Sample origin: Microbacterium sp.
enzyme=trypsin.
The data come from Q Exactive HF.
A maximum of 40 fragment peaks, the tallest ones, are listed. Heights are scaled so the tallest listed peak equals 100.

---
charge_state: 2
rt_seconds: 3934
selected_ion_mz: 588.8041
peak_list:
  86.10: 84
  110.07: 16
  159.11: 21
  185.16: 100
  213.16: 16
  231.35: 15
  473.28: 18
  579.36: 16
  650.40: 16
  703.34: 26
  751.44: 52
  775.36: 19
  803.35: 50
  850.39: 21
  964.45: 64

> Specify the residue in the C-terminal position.
Arginine, R.

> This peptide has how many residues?
10 residues long.

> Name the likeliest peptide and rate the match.
LVNFDDANLR (almost certain)

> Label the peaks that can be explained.
473.28: y4+
703.34: y6+
850.39: y7+
964.45: y8+
213.16: b2+
775.36: b7+
185.16: a2+
86.10: immonium L/I